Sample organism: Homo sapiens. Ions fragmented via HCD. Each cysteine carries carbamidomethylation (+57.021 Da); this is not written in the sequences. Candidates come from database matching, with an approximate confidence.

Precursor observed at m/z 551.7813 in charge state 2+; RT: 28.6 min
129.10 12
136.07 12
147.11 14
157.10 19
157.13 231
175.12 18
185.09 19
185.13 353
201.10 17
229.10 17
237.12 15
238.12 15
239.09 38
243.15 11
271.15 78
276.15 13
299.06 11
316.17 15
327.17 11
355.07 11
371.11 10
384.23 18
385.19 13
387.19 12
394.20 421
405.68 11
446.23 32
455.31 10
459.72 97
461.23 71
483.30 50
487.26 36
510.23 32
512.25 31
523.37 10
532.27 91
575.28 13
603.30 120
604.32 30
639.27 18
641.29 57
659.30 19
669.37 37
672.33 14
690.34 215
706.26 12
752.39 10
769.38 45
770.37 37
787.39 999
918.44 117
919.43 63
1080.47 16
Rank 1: ALMPSAAGQEK
Chance of being right: 0.99
Other candidates: nothing close
PTMs: none | Molecular formula: C46H79N13O16S | Theoretical neutral mass: 1101.5488 Da | Precursor error: -0.7 ppm | Precursor neutral mass: 1101.548 Da | Residues whose order the peaks leave open: A1-L2, G8-Q9
Fragment annotation:
129.10: y1-H2O
147.11: y1
157.10: int PS-CO
157.13: a2
185.09: int PS
185.13: b2
201.10: int MP-CO
229.10: int MP
276.15: y2
316.17: b3
327.17: int PSAA
385.19: y8-H2O²⁺
387.19: y3-NH3
394.20: y8²⁺
459.72: y9²⁺
461.23: y4
512.25: int PSAAGQ
532.27: y5
603.30: y6
672.33: y7-H2O
690.34: y7
769.38: y8-H2O
787.39: y8
918.44: y9